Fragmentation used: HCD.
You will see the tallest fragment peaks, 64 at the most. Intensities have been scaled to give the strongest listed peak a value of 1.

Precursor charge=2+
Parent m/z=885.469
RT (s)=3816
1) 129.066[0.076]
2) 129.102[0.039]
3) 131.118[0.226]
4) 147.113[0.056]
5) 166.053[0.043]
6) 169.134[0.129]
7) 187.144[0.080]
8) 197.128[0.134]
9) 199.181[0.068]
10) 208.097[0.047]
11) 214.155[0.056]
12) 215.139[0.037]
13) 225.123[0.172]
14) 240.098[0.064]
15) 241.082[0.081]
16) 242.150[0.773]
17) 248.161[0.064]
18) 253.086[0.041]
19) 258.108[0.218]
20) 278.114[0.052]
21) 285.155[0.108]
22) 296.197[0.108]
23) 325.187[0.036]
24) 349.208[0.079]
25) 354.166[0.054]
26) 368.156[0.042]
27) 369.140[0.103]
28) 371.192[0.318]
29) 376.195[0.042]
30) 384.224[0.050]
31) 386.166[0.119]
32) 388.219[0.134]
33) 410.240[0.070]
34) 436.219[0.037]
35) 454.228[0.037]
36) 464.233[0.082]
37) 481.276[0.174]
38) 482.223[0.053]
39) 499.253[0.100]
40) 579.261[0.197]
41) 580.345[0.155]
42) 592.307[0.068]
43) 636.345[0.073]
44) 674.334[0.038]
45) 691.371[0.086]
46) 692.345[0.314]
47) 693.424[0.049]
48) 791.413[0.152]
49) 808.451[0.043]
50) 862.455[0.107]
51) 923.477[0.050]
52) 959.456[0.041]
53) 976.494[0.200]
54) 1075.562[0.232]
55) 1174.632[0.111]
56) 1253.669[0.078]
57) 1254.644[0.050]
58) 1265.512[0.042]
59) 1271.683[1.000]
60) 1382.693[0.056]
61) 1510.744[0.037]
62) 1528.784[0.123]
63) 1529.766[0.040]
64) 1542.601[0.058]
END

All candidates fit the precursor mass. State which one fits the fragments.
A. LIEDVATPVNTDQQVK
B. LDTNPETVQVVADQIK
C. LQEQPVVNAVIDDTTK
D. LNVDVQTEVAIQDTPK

C
The b and y ions that match come to 1 for A, 3 for B, 17 for C and 1 for D.

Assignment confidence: 99%
Fragment annotation:
ion	m/z
y1-H2O	129.102
y1	147.113
internal PV-CO	169.134
internal PV	197.128
a2	214.155
b2-NH3	225.123
internal QE-H2O	240.098
b2	242.150
y2	248.161
internal QE	258.108
internal VNA	285.155
internal PVV	296.197
internal QPV	325.187
y3	349.208
b3-NH3	354.166
internal QEQ-H2O	368.156
b3	371.192
internal VVNA	384.224
internal QEQ	386.166
internal PVVN	410.240
internal EQPV	454.228
y4	464.233
internal PVVNA	481.276
b4-NH3	482.223
b4	499.253
y5	579.261
internal PVVNAV	580.345
y12(2+)	636.345
y6-H2O	674.334
y13-H2O(2+)	691.371
y6	692.345
y7	791.413
y8	862.455
y9	976.494
y10	1075.562
y11	1174.632
y12-H2O	1253.669
y12	1271.683
y14	1528.784